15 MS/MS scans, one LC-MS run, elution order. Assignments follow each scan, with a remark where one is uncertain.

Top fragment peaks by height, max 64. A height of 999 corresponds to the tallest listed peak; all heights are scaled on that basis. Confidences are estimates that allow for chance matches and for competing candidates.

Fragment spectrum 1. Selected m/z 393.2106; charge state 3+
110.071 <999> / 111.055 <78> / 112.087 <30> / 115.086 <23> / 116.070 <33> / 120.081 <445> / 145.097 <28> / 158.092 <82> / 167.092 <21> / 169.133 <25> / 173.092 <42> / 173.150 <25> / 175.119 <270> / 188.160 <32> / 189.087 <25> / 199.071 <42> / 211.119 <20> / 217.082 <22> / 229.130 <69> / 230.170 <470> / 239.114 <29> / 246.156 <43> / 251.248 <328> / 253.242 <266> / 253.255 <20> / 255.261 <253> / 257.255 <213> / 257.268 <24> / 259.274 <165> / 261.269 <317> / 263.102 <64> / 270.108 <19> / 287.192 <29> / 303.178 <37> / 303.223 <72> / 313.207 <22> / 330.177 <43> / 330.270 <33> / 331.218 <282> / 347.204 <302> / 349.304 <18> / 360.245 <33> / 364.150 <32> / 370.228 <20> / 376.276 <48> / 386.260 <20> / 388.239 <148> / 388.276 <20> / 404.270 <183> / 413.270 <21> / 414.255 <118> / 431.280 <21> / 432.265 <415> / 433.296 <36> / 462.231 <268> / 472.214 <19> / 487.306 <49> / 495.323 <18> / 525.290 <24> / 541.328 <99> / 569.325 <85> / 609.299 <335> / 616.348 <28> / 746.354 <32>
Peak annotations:
m/z 175.119: y1 +R
m/z 246.156: y2 +A
m/z 347.204: y3 +T
m/z 462.231: y4 +D
m/z 609.299: y5 +F
m/z 746.354: y6 +H
m/z 331.218: b1 +(+229.16)-T
m/z 432.265: b2 +T
m/z 569.325: b3 +H
m/z 158.092: y1-NH3
m/z 229.130: y2-NH3
m/z 330.177: y3-NH3
m/z 414.255: b2-H2O
m/z 303.223: a1
m/z 404.270: a2
m/z 541.328: a3
m/z 145.097: int(TA-CO)
m/z 173.092: int(TA)
m/z 189.087: int(DT-CO)
m/z 199.071: int(DT-H2O)
m/z 211.119: int(TH-CO)
m/z 217.082: int(DT)
m/z 239.114: int(TH)
m/z 263.102: int(FD)
m/z 364.150: int(FDT)
m/z 110.071: immonium H
m/z 112.087: immonium R-NH3
m/z 120.081: immonium F
m/z 230.170: intact tag
Best match: (+229.16)-TTHFDTAR
Confidence: 99%
Explained intensity: 67%
Cleavages seen: 7 of 7
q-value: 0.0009
Precursor neutral mass: 1176.610 Da

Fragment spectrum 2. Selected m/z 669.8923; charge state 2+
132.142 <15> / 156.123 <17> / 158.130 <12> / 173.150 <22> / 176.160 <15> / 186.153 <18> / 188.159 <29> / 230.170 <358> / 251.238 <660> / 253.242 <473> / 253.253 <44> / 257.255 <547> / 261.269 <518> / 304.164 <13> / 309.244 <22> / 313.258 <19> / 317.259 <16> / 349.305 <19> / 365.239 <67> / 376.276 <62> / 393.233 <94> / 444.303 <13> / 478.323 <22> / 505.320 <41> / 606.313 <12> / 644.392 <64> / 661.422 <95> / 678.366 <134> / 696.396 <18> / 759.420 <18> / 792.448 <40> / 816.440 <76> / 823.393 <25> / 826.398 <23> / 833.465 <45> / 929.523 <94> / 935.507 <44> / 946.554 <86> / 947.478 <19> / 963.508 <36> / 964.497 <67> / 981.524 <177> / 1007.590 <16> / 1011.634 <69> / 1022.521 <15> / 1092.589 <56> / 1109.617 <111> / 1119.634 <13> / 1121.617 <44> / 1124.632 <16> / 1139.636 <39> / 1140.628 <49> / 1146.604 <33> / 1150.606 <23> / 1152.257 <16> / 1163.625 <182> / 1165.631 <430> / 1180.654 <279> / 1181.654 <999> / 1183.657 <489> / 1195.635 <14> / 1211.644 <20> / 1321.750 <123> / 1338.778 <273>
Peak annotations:
m/z 376.276: y1 +K(+229.16)
m/z 505.320: y2 +E
m/z 661.422: y3 +R
m/z 833.465: y5 +GD
m/z 946.554: y6 +L
m/z 393.233: b1 +(+229.16)-Y
m/z 678.366: b4 +LGD
m/z 963.508: b6 +RE
m/z 644.392: y3-NH3
m/z 759.420: y4-NH3
m/z 816.440: y5-NH3
m/z 929.523: y6-NH3
m/z 365.239: a1
m/z 478.323: a2
m/z 1338.778: prec
m/z 230.170: intact tag
Best match: (+229.16)-YLGDREK(+229.16)
Confidence: 90%
Explained intensity: 21%
Cleavages seen: 5 of 6
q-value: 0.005
Precursor neutral mass: 1337.770 Da

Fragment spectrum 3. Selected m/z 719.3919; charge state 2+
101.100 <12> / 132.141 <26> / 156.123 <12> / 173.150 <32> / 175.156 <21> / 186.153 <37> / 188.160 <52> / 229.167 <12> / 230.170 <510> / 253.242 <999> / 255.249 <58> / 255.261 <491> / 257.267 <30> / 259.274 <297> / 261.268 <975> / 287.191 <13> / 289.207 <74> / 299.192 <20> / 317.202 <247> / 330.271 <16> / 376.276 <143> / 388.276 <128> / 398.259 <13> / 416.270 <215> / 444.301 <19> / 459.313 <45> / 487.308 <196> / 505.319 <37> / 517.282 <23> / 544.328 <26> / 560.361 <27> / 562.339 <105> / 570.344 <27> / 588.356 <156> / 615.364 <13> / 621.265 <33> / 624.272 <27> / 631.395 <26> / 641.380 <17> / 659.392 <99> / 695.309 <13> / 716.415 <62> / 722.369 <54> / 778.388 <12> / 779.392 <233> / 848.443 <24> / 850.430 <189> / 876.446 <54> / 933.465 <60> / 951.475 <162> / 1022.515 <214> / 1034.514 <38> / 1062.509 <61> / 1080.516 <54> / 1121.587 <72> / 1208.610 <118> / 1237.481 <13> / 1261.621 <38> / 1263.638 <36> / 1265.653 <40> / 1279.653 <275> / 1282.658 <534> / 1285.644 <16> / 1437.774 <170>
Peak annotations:
m/z 376.276: y1 +K(+229.16)
m/z 505.319: y2 +E
m/z 562.339: y3 +G
m/z 722.369: y4 +C(+57.02)
m/z 779.392: y5 +G
m/z 850.430: y6 +A
m/z 951.475: y7 +T
m/z 1022.515: y8 +A
m/z 1121.587: y9 +V
m/z 317.202: b1 +(+229.16)-S
m/z 416.270: b2 +V
m/z 487.308: b3 +A
m/z 588.356: b4 +T
m/z 659.392: b5 +A
m/z 716.415: b6 +G
m/z 876.446: b7 +C(+57.02)
m/z 933.465: b8 +G
m/z 1062.509: b9 +E
m/z 544.328: y3-H2O
m/z 398.259: b2-H2O
m/z 570.344: b4-H2O
m/z 641.380: b5-H2O
m/z 289.207: a1
m/z 388.276: a2
m/z 459.313: a3
m/z 560.361: a4
m/z 631.395: a5
m/z 1034.514: a9
m/z 1437.774: prec
m/z 230.170: intact tag
Best match: (+229.16)-SVATAGC(+57.02)GEK(+229.16)
Confidence: 99%
Explained intensity: 44%
Cleavages seen: 9 of 9
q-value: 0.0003
Precursor neutral mass: 1436.769 Da

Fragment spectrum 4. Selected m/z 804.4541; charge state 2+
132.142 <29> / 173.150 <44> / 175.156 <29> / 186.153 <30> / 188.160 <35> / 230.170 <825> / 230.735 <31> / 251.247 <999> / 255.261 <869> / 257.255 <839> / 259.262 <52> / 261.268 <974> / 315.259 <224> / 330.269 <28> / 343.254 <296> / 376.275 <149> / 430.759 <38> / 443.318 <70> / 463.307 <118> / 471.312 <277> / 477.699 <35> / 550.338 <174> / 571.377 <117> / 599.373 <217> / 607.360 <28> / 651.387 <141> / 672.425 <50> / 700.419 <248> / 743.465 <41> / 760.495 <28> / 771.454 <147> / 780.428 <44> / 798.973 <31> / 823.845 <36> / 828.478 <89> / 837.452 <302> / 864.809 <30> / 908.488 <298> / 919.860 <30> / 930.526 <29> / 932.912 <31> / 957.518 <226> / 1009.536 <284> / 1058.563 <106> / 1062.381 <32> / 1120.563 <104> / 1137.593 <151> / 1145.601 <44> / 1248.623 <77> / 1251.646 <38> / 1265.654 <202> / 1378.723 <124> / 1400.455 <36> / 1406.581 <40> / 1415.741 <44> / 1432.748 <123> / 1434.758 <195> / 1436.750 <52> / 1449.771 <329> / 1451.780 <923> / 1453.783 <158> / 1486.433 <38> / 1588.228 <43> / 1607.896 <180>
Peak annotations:
m/z 376.275: y1 +K(+229.16)
m/z 463.307: y2 +S
m/z 550.338: y3 +S
m/z 651.387: y4 +T
m/z 780.428: y5 +E
m/z 837.452: y6 +G
m/z 908.488: y7 +A
m/z 1009.536: y8 +T
m/z 1137.593: y9 +Q
m/z 1265.654: y10 +Q
m/z 343.254: b1 +(+229.16)-L
m/z 471.312: b2 +Q
m/z 599.373: b3 +Q
m/z 700.419: b4 +T
m/z 771.454: b5 +A
m/z 828.478: b6 +G
m/z 957.518: b7 +E
m/z 1058.563: b8 +T
m/z 1145.601: b9 +S
m/z 1120.563: y9-NH3
m/z 1248.623: y10-NH3
m/z 315.259: a1
m/z 443.318: a2
m/z 571.377: a3
m/z 672.425: a4
m/z 743.465: a5
m/z 1607.896: prec
m/z 230.170: intact tag
Best match: (+229.16)-LQQTAGETSSK(+229.16)
Confidence: 99%
Explained intensity: 45%
Cleavages seen: 10 of 10
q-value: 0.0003
Precursor neutral mass: 1606.894 Da

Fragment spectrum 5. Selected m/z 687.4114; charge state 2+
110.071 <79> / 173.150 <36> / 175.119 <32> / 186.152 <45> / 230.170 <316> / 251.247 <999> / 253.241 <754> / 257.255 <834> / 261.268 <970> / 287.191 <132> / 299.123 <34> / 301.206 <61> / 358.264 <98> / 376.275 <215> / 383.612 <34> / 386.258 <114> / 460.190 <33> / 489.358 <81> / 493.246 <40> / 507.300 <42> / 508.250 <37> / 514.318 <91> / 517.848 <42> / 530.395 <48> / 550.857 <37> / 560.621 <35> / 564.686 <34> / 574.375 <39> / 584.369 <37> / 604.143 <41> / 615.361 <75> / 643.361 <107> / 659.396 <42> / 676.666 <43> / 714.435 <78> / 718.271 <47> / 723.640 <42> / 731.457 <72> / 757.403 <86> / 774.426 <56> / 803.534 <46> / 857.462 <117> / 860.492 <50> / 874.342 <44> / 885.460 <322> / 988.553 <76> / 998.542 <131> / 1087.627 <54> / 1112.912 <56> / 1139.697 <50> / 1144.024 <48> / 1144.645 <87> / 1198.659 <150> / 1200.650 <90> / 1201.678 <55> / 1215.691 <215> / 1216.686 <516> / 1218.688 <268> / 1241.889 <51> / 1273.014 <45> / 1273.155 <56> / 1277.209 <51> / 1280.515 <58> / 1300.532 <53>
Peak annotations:
m/z 376.275: y1 +K(+229.16)
m/z 489.358: y2 +I
m/z 731.457: y4 +NQ
m/z 860.492: y5 +E
m/z 988.553: y6 +Q
m/z 1087.627: y7 +V
m/z 287.191: b1 +(+229.16)-G
m/z 386.258: b2 +V
m/z 514.318: b3 +Q
m/z 643.361: b4 +E
m/z 757.403: b5 +N
m/z 885.460: b6 +Q
m/z 998.542: b7 +I
m/z 714.435: y4-NH3
m/z 358.264: a2
m/z 615.361: a4
m/z 857.462: a6
m/z 230.170: intact tag
Best match: (+229.16)-GVQENQIK(+229.16)
Confidence: 99%
Explained intensity: 25%
Cleavages seen: 7 of 7
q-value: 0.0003
Precursor neutral mass: 1372.808 Da

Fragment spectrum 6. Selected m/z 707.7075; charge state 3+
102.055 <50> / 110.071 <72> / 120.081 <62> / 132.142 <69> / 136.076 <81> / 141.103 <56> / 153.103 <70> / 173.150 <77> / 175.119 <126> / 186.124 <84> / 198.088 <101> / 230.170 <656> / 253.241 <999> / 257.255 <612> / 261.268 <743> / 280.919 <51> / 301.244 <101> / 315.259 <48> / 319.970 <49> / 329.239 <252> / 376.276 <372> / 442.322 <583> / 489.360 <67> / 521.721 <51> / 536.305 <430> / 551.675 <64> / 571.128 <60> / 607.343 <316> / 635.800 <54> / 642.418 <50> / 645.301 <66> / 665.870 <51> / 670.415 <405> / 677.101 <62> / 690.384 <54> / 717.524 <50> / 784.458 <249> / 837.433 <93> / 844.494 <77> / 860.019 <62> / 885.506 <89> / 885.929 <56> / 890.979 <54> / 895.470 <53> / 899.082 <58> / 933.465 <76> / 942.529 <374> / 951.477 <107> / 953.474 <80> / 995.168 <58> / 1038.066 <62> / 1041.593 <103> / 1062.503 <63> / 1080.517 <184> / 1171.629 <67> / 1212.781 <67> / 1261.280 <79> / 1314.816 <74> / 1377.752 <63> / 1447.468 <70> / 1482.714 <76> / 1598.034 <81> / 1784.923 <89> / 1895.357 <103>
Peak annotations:
m/z 376.276: y1 +K(+229.16)
m/z 536.305: y2 +C(+57.02)
m/z 607.343: y3 +A
m/z 837.433: y5 +ET
m/z 951.477: y7 +GG
m/z 1080.517: y8 +E
m/z 329.239: b1 +(+229.16)-V
m/z 442.322: b2 +L
m/z 670.415: b4 +PM
m/z 784.458: b5 +N
m/z 885.506: b6 +T
m/z 942.529: b7 +G
m/z 1041.593: b8 +V
m/z 690.384: y4-H2O
m/z 933.465: y7-H2O
m/z 1062.503: y8-H2O
m/z 301.244: a1
m/z 642.418: a4
m/z 102.055: immonium E
m/z 230.170: intact tag
Best match: (+229.16)-VLPMNTGVEGGETAC(+57.02)K(+229.16)
Confidence: 99%
Explained intensity: 47%
Cleavages seen: 12 of 15
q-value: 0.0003
Precursor neutral mass: 2120.101 Da

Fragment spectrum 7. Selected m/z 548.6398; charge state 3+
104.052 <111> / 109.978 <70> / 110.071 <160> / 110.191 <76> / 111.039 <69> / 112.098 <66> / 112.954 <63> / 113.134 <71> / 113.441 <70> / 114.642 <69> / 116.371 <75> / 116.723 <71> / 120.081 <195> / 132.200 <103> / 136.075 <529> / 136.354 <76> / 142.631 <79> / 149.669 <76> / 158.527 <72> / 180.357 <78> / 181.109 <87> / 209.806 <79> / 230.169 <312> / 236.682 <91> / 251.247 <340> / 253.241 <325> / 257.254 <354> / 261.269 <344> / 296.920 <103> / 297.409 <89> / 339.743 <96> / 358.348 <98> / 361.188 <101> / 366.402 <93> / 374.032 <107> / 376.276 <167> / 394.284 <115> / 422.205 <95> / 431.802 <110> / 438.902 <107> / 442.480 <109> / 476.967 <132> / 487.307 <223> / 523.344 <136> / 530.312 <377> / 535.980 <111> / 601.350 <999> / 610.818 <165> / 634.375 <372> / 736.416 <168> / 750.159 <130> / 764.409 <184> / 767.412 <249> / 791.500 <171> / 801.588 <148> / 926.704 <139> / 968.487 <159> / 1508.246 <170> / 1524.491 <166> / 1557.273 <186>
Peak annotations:
m/z 376.276: y1 +K(+229.16)
m/z 523.344: y2 +F
m/z 767.412: y4 +ED
m/z 530.312: b3 +(+229.16)-ATQ
m/z 601.350: b4 +A
m/z 764.409: b5 +Y
m/z 736.416: a5
m/z 120.081: immonium F
m/z 136.075: immonium Y
m/z 230.169: intact tag
Best match: (+229.16)-ATQAYIEDFK(+229.16)
Confidence: 99%
Explained intensity: 34%
Cleavages seen: 6 of 9
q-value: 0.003
Precursor neutral mass: 1642.898 Da

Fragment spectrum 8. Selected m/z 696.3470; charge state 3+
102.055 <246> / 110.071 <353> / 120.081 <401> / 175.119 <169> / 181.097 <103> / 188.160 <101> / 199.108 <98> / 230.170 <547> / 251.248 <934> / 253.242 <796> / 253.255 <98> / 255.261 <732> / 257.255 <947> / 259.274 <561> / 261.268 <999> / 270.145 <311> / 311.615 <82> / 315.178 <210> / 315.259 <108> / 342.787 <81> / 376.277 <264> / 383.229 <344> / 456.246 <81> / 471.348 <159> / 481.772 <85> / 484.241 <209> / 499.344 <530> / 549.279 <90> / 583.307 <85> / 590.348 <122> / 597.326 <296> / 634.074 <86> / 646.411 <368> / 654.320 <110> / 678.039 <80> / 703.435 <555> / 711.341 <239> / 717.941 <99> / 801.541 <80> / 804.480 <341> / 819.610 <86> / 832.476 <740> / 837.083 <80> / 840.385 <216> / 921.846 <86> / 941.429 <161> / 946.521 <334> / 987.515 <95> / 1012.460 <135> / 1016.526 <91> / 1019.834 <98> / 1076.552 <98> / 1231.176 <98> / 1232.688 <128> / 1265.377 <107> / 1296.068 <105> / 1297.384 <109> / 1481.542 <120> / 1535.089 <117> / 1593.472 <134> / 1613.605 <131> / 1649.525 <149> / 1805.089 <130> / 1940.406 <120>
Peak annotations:
m/z 175.119: y1 +R
m/z 654.320: y6
m/z 711.341: y7 +G
m/z 840.385: y8 +E
m/z 941.429: y9 +T
m/z 1012.460: y10 +A
m/z 499.344: b3 +(+229.16)-IGV
m/z 646.411: b4 +F
m/z 703.435: b5 +G
m/z 832.476: b6 +E
m/z 946.521: b7 +N
m/z 315.178: y3-H2O
m/z 549.279: y5-H2O
m/z 315.259: a1
m/z 471.348: a3
m/z 804.480: a6
m/z 102.055: immonium E
m/z 120.081: immonium F
m/z 230.170: intact tag
Best match: (+229.16)-IGVFGENEATEGSSFTGR
Confidence: 99%
Explained intensity: 36%
Cleavages seen: 11 of 17
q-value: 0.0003
Precursor neutral mass: 2086.019 Da

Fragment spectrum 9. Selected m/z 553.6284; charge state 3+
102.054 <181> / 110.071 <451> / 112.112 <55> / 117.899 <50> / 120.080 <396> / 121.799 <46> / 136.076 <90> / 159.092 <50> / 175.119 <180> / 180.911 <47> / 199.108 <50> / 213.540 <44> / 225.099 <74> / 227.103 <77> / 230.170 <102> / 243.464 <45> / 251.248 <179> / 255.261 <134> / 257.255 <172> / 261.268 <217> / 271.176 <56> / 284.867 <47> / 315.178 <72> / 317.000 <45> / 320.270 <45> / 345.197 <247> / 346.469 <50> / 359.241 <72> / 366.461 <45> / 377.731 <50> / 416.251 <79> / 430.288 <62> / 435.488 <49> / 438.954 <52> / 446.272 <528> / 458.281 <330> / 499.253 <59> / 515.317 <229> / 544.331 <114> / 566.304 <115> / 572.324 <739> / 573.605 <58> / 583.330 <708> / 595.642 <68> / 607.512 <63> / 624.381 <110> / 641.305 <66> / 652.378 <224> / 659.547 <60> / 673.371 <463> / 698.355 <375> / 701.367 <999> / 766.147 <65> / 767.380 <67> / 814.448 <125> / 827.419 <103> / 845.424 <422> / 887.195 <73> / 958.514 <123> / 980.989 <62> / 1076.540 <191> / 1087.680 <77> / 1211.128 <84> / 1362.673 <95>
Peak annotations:
m/z 175.119: y1 +R
m/z 359.241: y3 +AL
m/z 446.272: y4 +S
m/z 583.330: y5 +H
m/z 698.355: y6 +D
m/z 845.424: y7 +F
m/z 958.514: y8 +L
m/z 345.197: b1 +(+229.16)-D
m/z 458.281: b2 +L
m/z 572.324: b3 +N
m/z 701.367: b4 +E
m/z 814.448: b5 +L
m/z 1076.540: b7 +FD
m/z 271.176: y2-NH3
m/z 566.304: y5-NH3
m/z 827.419: y7-H2O
m/z 430.288: a2
m/z 544.331: a3
m/z 673.371: a4
m/z 225.099: int(HS)
m/z 102.054: immonium E
m/z 110.071: immonium H
m/z 120.080: immonium F
m/z 230.170: intact tag
Best match: (+229.16)-DLNELFDHSALR
Confidence: 99%
Explained intensity: 69%
Cleavages seen: 10 of 11
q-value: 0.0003
Precursor neutral mass: 1657.863 Da

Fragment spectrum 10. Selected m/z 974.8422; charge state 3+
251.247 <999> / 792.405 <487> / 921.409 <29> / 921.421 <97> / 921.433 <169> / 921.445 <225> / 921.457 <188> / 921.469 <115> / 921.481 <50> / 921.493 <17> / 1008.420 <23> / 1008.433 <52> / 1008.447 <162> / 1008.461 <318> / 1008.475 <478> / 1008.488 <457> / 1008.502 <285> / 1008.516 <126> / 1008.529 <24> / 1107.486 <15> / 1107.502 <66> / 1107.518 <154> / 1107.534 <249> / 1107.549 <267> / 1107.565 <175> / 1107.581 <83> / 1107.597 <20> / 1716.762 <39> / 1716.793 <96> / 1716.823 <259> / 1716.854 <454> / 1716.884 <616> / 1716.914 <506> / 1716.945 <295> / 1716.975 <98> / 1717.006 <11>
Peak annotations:
m/z 1716.884: y12
m/z 792.405: b5
m/z 921.457: b6 +E
m/z 1008.488: b7 +S
m/z 1107.549: b8 +V
Best match: (+229.16)-YGNIDESVVPPC(+57.02)EC(+57.02)LK(+229.16)DTVIR
Confidence: 90%
Explained intensity: 26%
Cleavages seen: 5 of 20
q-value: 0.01
Precursor neutral mass: 2921.505 Da

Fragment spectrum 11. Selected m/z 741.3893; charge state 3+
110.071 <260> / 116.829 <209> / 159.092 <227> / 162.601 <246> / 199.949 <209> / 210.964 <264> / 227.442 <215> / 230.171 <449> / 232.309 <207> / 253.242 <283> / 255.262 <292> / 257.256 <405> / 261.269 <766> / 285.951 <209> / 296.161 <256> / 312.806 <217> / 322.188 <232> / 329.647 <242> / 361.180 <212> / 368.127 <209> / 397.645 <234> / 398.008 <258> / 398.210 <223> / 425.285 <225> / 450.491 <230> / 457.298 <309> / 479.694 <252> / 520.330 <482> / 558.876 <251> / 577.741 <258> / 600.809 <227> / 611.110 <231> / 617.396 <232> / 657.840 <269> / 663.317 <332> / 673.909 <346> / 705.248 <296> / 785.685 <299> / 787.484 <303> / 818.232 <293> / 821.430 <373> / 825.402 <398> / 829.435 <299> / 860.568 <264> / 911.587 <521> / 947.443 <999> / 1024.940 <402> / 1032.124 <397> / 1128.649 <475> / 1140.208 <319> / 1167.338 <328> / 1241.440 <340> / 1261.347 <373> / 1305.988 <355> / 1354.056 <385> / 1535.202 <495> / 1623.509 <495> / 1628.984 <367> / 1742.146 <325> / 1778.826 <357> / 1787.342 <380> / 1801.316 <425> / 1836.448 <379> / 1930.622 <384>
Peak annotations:
m/z 520.330: y3 +GSK(+229.16)
m/z 821.430: y5 +WD
m/z 457.298: b2 +(+229.16)-VQ
m/z 947.443: b6
m/z 159.092: immonium W
m/z 230.171: intact tag
Best match: (+229.16)-VQTNC(+57.02)DVILEWDGSK(+229.16)
Confidence: 90%
Explained intensity: 14%
Cleavages seen: 4 of 14
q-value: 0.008
Precursor neutral mass: 2221.146 Da

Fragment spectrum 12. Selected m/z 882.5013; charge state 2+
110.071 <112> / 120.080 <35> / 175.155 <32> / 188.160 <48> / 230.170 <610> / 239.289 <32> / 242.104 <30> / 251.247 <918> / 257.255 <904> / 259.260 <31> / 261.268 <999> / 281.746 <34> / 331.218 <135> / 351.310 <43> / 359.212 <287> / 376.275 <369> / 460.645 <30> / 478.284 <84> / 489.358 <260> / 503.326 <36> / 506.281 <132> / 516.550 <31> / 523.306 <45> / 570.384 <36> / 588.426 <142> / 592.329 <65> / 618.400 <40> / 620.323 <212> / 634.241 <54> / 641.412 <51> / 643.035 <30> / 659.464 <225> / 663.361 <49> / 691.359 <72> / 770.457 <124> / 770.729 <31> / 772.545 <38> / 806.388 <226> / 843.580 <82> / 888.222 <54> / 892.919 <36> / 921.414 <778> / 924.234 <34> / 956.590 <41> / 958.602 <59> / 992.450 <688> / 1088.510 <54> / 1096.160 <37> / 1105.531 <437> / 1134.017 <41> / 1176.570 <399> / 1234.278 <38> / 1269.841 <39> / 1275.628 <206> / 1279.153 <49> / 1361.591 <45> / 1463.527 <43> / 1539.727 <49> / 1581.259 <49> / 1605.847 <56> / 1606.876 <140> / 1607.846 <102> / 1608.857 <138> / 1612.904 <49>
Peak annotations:
m/z 376.275: y1 +K(+229.16)
m/z 489.358: y2 +L
m/z 588.426: y3 +V
m/z 659.464: y4 +A
m/z 772.545: y5 +I
m/z 843.580: y6 +A
m/z 958.602: y7 +D
m/z 359.212: b1 +(+229.16)-E
m/z 506.281: b2 +F
m/z 620.323: b3 +N
m/z 691.359: b4 +A
m/z 806.388: b5 +D
m/z 921.414: b6 +D
m/z 992.450: b7 +A
m/z 1105.531: b8 +I
m/z 1176.570: b9 +A
m/z 1275.628: b10 +V
m/z 1088.510: b8-NH3
m/z 331.218: a1
m/z 478.284: a2
m/z 592.329: a3
m/z 663.361: a4
m/z 120.080: immonium F
m/z 230.170: intact tag
Best match: (+229.16)-EFNADDAIAVLK(+229.16)
Confidence: 99%
Explained intensity: 54%
Cleavages seen: 11 of 11
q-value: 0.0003
Precursor neutral mass: 1762.988 Da

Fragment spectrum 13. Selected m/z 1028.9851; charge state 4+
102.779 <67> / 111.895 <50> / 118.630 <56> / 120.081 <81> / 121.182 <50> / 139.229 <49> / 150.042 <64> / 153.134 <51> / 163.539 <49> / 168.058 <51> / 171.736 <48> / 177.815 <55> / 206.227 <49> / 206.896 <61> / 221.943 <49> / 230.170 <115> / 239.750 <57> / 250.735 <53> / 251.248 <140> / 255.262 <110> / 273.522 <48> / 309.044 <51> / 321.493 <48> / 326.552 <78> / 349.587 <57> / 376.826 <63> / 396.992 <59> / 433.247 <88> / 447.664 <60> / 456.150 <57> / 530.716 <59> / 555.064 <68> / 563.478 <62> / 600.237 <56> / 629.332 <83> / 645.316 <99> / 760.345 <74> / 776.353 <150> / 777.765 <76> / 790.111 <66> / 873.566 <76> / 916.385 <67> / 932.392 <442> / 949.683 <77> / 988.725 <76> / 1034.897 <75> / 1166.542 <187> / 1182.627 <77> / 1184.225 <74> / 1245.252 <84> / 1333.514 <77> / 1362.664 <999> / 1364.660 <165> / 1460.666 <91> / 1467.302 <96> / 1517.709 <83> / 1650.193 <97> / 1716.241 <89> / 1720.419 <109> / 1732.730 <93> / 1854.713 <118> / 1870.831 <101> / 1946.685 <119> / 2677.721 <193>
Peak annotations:
m/z 776.353: y8
m/z 1166.542: y12
m/z 1362.664: y14 +PV
m/z 645.316: b3 +(+229.16)-WND
m/z 760.345: b4 +D
m/z 932.392: b6 +GD
m/z 1517.709: b24^2
m/z 1460.666: y15-NH3
m/z 120.081: immonium F
m/z 230.170: intact tag
Best match: (+229.16)-WNDDGDFRPPAPYRDYDNIVDPVSGFVSAGGDVDR
Confidence: 60%
Precursor neutral mass: 4111.911 Da

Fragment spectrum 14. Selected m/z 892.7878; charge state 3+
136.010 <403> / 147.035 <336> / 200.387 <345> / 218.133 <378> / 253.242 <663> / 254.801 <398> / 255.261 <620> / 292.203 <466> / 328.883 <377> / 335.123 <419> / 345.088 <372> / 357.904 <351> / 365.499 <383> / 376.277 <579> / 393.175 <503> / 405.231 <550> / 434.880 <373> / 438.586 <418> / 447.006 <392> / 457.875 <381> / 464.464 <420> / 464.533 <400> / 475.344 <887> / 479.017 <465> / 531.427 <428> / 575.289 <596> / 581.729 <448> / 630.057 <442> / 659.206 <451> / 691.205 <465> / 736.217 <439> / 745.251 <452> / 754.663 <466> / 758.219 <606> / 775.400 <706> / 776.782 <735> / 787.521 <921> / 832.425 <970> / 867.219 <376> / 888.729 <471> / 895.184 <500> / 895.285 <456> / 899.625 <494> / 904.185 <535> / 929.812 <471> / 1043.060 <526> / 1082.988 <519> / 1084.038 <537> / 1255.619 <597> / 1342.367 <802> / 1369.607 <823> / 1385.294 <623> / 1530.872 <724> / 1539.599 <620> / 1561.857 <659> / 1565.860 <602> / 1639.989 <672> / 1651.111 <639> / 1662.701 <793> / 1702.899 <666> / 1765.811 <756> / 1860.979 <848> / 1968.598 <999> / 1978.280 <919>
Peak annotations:
m/z 376.277: y1 +K(+229.16)
m/z 475.344: y2 +V
m/z 787.521: y5 +AQL
m/z 575.289: b3 +(+229.16)-ETD
m/z 775.400: b5 +LS
m/z 832.425: b6 +G
m/z 1369.607: b10
Best match: (+229.16)-ETDLSGFTC(+57.02)ELDEYAQLVK(+229.16)
Confidence: 90%
Explained intensity: 15%
Cleavages seen: 7 of 18
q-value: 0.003
Precursor neutral mass: 2675.342 Da

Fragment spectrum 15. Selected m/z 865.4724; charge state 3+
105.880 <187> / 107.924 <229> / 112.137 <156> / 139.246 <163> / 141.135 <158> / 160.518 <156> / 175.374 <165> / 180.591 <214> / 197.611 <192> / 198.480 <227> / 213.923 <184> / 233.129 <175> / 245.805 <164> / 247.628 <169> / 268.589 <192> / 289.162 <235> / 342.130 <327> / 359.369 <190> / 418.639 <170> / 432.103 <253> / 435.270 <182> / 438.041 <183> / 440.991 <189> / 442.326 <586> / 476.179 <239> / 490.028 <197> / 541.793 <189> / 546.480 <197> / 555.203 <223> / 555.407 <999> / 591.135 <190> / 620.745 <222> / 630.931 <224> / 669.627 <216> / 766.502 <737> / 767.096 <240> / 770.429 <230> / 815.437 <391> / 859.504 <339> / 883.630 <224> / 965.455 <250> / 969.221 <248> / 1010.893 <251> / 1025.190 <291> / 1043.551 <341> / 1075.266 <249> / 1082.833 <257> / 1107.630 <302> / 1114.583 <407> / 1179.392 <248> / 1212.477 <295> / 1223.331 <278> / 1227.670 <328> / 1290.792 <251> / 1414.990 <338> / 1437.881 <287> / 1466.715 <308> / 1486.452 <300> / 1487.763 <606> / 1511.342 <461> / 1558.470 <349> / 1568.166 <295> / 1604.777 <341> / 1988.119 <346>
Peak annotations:
m/z 289.162: y2 +NR
m/z 815.437: y7
m/z 1043.551: y9 +DL
m/z 1114.583: y10 +A
m/z 1227.670: y11 +I
m/z 442.326: b2 +(+229.16)-LV
m/z 555.407: b3 +I
m/z 766.502: b5 +PN
m/z 1107.630: b8 +PED
m/z 342.130: int(PED)
Best match: (+229.16)-LVIPNPEDPYIADLLQVADNR
Confidence: 90%
Explained intensity: 26%
Cleavages seen: 9 of 20
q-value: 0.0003
Precursor neutral mass: 2593.395 Da

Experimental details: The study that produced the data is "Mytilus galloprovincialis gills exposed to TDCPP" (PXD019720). organism=Mytilus galloprovincialis. Mediterranean mussels were exposed for 7 and 28 days to seawater (control), an acetone solvent control, or 10 µg/L of the flame retardant TDCPP, and their gill proteomes were compared. Gill protein pools from the six treatments were labelled with TMT 6-plex, with one pool per treatment in each of three multiplexed experiments. Each experiment was split into eight high-pH reversed-phase fractions. Sample details: run type: fraction series; material: gills; mixed conditions: control, solvent control (acetone) and TDCPP 10 µg/L at 7 and 28 days; extract: high pH reversed-phase peptide fraction; fraction: fraction 4. The protein sample was treated with trypsin for digestion. Run on LTQ Orbitrap Elite.